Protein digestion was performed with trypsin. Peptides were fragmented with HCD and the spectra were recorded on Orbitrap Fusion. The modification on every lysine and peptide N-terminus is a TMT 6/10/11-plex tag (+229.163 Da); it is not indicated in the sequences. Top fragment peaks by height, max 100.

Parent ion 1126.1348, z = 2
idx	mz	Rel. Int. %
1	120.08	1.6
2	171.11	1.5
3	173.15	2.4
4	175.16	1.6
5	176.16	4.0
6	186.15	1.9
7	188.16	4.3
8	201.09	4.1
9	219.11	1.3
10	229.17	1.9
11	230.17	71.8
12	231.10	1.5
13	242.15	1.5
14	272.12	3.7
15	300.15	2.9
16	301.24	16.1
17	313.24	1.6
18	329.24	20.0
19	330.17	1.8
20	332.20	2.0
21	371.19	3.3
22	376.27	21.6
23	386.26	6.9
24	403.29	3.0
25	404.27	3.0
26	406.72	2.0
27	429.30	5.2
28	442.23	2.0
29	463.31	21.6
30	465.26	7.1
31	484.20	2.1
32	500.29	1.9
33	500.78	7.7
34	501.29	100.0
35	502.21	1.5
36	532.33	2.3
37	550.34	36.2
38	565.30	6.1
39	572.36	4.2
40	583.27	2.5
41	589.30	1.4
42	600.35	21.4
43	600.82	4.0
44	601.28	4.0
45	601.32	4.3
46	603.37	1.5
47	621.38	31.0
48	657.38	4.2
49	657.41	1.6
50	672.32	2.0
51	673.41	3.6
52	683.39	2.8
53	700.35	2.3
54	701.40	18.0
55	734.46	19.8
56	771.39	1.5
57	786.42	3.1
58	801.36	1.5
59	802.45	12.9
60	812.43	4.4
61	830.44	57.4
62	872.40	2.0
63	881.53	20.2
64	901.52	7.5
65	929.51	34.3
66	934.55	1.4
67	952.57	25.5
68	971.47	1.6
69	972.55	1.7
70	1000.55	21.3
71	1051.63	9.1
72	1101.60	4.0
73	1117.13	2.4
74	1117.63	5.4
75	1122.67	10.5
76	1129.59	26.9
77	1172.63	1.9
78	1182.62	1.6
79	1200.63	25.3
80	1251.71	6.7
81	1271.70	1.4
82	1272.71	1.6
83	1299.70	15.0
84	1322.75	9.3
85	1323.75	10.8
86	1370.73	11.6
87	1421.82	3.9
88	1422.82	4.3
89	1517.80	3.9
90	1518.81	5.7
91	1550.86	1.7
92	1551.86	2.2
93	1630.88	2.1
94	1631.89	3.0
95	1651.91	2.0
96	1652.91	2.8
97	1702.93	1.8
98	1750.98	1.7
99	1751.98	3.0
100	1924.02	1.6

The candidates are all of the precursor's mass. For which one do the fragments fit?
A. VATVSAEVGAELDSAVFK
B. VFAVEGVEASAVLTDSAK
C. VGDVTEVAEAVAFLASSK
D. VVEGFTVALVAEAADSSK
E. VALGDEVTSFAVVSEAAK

It's C: VGDVTEVAEAVAFLASSK.

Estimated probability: 99%
Peak identities: immonium F = 120.08; internal-VA = 171.11; internal-AE = 201.09; internal-AF = 219.11; cleaved tag = 230.17; internal-TE = 231.10; internal-AVA = 242.15; internal-GDV = 272.12; internal-EVA = 300.15; a1 = 301.24; b1 = 329.24; internal-VTE = 330.17; internal-AFL = 332.20; internal-VAEA = 371.19; y1 = 376.27; b2 = 386.26; y2 = 463.31; b3 = 501.29; y3-H2O = 532.33; y3 = 550.34; a4 = 572.36; b4 = 600.35; y4-H2O = 603.37; y4 = 621.38; a5 = 673.41; b5-H2O = 683.39; b5 = 701.40; y5 = 734.46; a6 = 802.45; b6-H2O = 812.43; b6 = 830.44; y6 = 881.53; a7 = 901.52; b7 = 929.51; y7-H2O = 934.55; y7 = 952.57; a8 = 972.55; b8 = 1000.55; y8 = 1051.63; a9 = 1101.60; precursor-H2O++ = 1117.13; precursor-NH3++ = 1117.63; y9 = 1122.67; b9 = 1129.59; a10 = 1172.63; b10-H2O = 1182.62; b10 = 1200.63; y10 = 1251.71; a11 = 1271.70; a11 isotope = 1272.71; b11 = 1299.70; y11 = 1322.75; y11 isotope = 1323.75; b12 = 1370.73; y12 = 1421.82; y12 isotope = 1422.82; b13 = 1517.80; b13 isotope = 1518.81; y13 = 1550.86; y13 isotope = 1551.86; b14 = 1630.88; b14 isotope = 1631.89; y14 = 1651.91; y14 isotope = 1652.91; y15 = 1750.98; y15 isotope = 1751.98